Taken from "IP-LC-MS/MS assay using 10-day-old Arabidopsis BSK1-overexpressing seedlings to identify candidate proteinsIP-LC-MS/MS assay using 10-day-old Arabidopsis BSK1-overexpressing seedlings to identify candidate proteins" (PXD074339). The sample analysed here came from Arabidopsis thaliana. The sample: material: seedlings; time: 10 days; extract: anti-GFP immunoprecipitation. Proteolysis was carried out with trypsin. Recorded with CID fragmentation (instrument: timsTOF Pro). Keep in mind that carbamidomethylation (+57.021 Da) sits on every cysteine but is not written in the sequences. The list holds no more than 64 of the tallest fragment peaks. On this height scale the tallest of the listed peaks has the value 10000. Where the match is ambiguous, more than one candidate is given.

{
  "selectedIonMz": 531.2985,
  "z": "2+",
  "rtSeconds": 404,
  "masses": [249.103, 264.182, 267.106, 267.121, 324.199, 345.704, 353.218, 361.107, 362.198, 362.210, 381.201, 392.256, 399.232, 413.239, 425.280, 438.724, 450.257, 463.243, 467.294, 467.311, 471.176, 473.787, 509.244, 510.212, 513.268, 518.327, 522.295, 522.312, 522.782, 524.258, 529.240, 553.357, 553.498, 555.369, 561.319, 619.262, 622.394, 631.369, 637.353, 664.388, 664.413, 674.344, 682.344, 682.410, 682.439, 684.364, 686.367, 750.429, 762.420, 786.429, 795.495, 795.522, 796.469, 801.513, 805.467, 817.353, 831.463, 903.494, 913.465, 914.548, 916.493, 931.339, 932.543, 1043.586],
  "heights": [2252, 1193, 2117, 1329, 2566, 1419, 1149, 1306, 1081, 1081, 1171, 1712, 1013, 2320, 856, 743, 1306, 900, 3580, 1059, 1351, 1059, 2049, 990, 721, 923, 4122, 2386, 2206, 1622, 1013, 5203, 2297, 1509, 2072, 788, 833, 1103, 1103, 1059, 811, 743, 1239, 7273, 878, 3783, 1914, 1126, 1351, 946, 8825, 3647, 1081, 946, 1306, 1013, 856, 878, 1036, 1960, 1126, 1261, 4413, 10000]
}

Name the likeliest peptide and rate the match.
EHIEKLHR
Estimated confidence: 0.98

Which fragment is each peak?
553.357 [y4] | 682.410 [y5] | 795.495 [y6] | 932.543 [y7] | 267.106 [b2] | 509.244 [b4] | 750.429 [b6] | 664.388 [y5-H2O] | 914.548 [y7-H2O] | 249.103 [b2-H2O] | 522.295 [p-H2O 2+] | 522.782 [p-NH3 2+]

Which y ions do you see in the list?
y4, y5, y6 and y7.

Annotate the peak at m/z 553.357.
What appears at m/z 553.357 is y4, namely the last 4 residues (KLHR), charge 1+.

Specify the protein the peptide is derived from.
Vacuolar protein sorting-associated protein 51 homolog (VPS51, Q0WQ75), residues 142 to 149 (other genes whose proteins hold it: 3).